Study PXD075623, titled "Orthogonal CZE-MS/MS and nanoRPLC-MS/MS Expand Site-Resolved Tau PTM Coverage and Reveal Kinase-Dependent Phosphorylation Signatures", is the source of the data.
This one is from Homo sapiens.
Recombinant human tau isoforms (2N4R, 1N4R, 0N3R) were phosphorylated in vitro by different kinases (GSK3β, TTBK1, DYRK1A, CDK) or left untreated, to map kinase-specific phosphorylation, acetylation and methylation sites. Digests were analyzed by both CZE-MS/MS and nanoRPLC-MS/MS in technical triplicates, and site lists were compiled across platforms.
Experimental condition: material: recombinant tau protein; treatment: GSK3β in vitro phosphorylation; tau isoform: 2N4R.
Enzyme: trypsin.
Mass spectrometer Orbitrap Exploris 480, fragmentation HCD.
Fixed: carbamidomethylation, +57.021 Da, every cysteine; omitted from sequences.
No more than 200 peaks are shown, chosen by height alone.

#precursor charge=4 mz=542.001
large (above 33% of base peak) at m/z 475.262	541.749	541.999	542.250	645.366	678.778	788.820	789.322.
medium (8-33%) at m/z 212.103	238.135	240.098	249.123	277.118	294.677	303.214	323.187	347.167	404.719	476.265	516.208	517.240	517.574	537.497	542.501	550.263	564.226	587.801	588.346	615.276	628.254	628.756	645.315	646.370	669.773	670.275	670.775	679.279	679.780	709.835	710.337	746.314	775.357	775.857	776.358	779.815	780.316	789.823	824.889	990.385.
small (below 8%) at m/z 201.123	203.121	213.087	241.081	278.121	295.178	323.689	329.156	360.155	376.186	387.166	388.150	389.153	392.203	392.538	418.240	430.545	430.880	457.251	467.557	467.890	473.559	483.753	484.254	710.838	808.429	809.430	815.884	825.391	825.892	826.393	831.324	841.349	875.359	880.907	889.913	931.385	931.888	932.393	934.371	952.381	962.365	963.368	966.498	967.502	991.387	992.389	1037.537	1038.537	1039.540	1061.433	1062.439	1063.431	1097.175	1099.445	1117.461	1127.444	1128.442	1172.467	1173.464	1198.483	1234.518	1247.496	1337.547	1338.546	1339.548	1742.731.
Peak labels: 303.21 is y2; 418.24 is y3; 475.26 is y4; 238.14 is y4++; 588.35 is y5; 294.68 is y5++; 645.37 is y6; 323.19 is y6++; 808.43 is y7; 404.72 is y7++; 966.50 is y9; 483.75 is y9++; 1037.54 is y10; 587.80 is y11++; 392.20 is y11+++; 645.32 is y12++; 430.55 is y12+++; 709.84 is y13++; 473.56 is y13+++; 775.36 is y14++; 517.24 is y14+++; 824.89 is y15++; 550.26 is y15+++; 241.08 is b2; 388.15 is b3; 457.25 is y4-H2O; 815.88 is y15-H2O++; 213.09 is a2; 360.16 is a3; 537.50 is p-H2O++++; 249.12 is internal EF-CO; 277.12 is internal EF; 329.16 is internal GDR; 376.19 is internal FEV; 278.12 is internal EF iso1; 295.18 is y5++ iso1; 323.69 is y6++ iso1; 389.15 is b3 iso1; 392.54 is y11+++ iso1; 430.88 is y12+++ iso1; 476.27 is y4 iso1; 484.25 is y9++ iso1; 517.57 is y14+++ iso1; 646.37 is y6 iso1; 710.34 is y13++ iso1; 710.84 is y13++ iso2; 775.86 is y14++ iso1; 776.36 is y14++ iso2; 809.43 is y7 iso1; 825.39 is y15++ iso1; 825.89 is y15++ iso2; 826.39 is y15++ iso3; 967.50 is y9 iso1; 1038.54 is y10 iso1; 1039.54 is y10 iso2
Likeliest peptide: [Gln->pyro-Glu]-QEFEVMEDHAGTYGLGDRK (high)
Mods: cyclisation to pyroglutamate on the N-terminus | Chemical formula: C93H137N25O33S | Monoisotopic mass: 2163.9531 Da | Taxon: Homo sapiens | Residues the ladder does not order: Q1-E2, G11-T12, R18-K19